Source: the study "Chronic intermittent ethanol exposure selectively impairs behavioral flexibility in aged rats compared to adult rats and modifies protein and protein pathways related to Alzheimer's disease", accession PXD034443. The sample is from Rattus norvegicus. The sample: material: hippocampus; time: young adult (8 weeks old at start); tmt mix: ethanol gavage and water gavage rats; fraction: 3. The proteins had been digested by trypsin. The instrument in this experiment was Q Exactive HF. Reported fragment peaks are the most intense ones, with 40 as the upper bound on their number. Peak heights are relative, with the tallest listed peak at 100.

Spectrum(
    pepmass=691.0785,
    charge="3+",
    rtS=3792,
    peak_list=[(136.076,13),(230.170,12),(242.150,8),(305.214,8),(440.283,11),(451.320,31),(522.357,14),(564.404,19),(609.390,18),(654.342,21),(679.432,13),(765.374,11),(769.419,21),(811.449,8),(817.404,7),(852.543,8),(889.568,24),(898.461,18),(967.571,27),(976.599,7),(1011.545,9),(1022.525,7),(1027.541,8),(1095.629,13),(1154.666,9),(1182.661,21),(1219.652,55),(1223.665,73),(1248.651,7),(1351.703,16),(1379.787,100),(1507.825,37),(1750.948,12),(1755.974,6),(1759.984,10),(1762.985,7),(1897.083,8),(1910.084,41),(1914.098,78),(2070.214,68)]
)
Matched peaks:
451.320 → y1
564.404 → y2
679.432 → y3
889.568 → y5
976.599 → y6
852.543 → b2
967.571 → b3
1095.629 → b4
1182.661 → b5
1507.825 → b8
1154.666 → a5
305.214 → cleaved tag
Peptide call: (tmtpro)-K(tmtpro)DDQSPLDIK(tmtpro) (very high)
Modified residues: a TMTpro tag on the N-terminus, a TMTpro tag on K1 and a TMTpro tag on K10
Calculated mass: 2070.2143 Da
Precursor error: -0.3 ppm
Intensity explained: 25%
Bonds covered: 7 of 9
Taxon: Rattus norvegicus
Precursor neutral mass: 2070.214 Da
Order not shown by the fragments: K1-D2, P6-L7
Another precursor seems to contribute: (tmtpro)-IQAYDYLEC(cam)SAK(tmtpro) [z=3] - y2 522.357, y3 609.390, y4 769.419, y5 898.461, y6 1011.545